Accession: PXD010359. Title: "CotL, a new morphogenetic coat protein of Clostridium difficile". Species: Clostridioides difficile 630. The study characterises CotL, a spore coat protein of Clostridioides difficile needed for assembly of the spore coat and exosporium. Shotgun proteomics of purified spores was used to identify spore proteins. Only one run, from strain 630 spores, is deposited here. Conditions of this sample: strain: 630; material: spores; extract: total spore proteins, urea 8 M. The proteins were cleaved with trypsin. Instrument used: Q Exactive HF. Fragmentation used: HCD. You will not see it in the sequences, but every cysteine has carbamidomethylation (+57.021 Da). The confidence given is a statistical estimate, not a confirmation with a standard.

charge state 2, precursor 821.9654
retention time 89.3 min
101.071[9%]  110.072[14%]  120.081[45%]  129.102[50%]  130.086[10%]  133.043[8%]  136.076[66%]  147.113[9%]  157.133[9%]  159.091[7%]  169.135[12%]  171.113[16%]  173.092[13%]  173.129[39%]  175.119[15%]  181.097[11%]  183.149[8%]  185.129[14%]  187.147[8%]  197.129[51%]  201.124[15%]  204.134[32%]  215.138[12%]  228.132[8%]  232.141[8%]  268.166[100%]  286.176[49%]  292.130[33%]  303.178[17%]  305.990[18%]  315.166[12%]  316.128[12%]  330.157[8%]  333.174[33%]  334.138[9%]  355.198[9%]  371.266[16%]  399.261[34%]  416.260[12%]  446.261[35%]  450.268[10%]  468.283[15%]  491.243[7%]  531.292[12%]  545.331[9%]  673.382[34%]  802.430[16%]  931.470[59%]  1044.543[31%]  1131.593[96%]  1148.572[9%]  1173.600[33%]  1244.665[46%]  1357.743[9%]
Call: LTALLSIEEGAVLEGK, probability 0.99
PTMs: none
Elemental formula: C73H127N17O25
Error: -1.6 ppm
Share of listed intensity explained: 68%
Bonds covered: 13 of 15
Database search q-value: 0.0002
Protein's organism: Clostridioides difficile
Order not fixed by the main ion series: L1-T2, G10-A11
Peak identities:
b3-H2O+	268.17
y11+	1131.59
y9+	931.47
b2-H2O+	197.13
y1-H2O+	129.10
b3+	286.18
y12+	1244.67
int(LS-CO)	173.13
y4+	446.26
b4+	399.26
y7+	673.38
y3+	333.17
y2+	204.13
y10+	1044.54
a4+	371.27
y8+	802.43
int(AV)	171.11
int(LS)	201.12
int(AL)	185.13
int(TA)	173.09
b2+	215.14
y3-H2O+	315.17
y1-NH3+	130.09
y5+	545.33
int(AL-CO)	157.13
y13+	1357.74
y1+	147.11
int(GAV)	228.13
a2+	187.15